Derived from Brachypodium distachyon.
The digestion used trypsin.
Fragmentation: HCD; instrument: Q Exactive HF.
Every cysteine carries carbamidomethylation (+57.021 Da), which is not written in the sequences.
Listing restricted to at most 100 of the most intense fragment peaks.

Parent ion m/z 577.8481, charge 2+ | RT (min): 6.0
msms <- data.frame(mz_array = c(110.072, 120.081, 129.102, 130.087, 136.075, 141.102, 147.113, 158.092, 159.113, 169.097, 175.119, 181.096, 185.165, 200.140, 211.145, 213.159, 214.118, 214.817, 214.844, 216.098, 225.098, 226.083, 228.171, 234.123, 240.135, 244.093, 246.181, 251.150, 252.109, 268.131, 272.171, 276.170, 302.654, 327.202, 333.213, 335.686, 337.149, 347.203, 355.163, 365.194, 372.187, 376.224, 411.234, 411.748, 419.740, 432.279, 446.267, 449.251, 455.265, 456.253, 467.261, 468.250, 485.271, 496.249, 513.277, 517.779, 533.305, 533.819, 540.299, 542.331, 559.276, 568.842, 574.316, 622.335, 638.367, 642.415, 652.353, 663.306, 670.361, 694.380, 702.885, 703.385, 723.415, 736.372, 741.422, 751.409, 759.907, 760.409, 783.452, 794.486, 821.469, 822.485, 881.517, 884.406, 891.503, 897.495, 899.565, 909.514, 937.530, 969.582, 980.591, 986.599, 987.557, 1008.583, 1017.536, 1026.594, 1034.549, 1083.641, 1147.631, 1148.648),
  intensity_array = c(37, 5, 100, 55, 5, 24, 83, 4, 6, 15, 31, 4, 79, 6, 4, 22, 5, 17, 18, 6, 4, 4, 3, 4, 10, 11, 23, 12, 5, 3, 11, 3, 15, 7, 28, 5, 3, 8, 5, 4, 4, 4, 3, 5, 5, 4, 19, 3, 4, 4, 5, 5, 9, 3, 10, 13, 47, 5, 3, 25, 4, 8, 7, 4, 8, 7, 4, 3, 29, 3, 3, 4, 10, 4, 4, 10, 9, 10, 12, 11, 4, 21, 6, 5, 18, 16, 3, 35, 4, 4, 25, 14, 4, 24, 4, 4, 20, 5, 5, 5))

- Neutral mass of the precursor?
  1153.682 Da, which is the difference m/z − 1.00728 multiplied by 2.

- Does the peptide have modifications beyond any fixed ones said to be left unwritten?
  No, none to report.

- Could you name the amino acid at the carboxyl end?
  Lysine [K].

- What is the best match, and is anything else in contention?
  - APSTRPLVSVK (very strong)

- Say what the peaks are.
  y1	147.113
y2	246.181
y3	333.213
y4	432.279
y6	642.415
y8	899.565
y9	986.599
y10	1083.641
y10^2	542.331
b2	169.097
b5	513.277
b7	723.415
b8	822.485
b8^2	411.748
b9	909.514
b9^2	455.265
b10	1008.583
y1-18	129.102
y1-17	130.087
y2-18	228.171
y9-17	969.582
y10-17^2	533.819
b5-17	496.249
b9-18	891.503
a2	141.102
a8	794.486
a9	881.517
a10	980.591
p-18^2	568.842